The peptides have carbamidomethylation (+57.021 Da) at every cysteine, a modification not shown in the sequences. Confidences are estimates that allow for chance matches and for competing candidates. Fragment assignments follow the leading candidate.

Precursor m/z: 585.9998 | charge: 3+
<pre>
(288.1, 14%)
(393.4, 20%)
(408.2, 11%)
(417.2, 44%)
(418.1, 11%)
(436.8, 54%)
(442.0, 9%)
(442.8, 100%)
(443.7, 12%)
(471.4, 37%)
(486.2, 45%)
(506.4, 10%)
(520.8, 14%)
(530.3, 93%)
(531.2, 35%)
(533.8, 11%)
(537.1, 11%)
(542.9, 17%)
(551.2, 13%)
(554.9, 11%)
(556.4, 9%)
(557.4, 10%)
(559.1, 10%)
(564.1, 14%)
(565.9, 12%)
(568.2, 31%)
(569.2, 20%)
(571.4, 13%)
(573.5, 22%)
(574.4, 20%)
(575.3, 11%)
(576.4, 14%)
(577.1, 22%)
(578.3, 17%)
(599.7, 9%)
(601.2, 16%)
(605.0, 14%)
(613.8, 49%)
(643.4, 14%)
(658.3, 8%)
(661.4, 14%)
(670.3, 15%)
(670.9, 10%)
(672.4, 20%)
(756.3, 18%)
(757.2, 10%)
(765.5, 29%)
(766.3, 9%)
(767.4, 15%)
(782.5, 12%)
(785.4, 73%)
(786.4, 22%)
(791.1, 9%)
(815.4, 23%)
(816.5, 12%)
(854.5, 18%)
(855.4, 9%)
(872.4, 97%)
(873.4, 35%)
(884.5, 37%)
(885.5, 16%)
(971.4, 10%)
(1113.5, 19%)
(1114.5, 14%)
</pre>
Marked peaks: y2 (288.1); b8²⁺ (393.4); y7²⁺ (408.2); y3 (417.2); y3 M+1 (418.1); y8²⁺ (436.8); b9²⁺ (442.8); b10²⁺ (471.4); y9²⁺ (486.2); y4 (530.3); y4 M+1 (531.2); y10²⁺ (542.9); b12²⁺ (557.4); b13-H2O²⁺ (605.0); b13²⁺ (613.8); y5 (643.4); b14²⁺ (670.3); b7 (672.4); y15²⁺ (765.5); b8-H2O (767.4); b16-H2O²⁺ (782.5); b8 (785.4); b8 M+1 (786.4); y7 (815.4); y7 M+1 (816.5); y8 (872.4); y8 M+1 (873.4); b9 (884.5); b9 M+1 (885.5); y9 (971.4); b12 (1113.5); b12 M+1 (1114.5)
Suggested sequence: LISDATALVGN(deam)GLIELR
Assignment confidence: confident, 98%
Theoretical neutral mass: 1754.9778 Da
Precursor mass error: -0.1 ppm
Matched intensity: 70%
Backbone bonds with an ion: 9 of 16
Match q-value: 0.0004
Precursor neutral mass: 1754.978 Da
Residues whose order the peaks leave open: S3-A7, N11-G12, L16-R17

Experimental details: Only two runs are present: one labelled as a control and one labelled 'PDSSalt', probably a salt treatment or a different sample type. Cleavage enzyme: trypsin. The data were collected using CID fragmentation. Fragment m/z values are accurate only to about 0.5.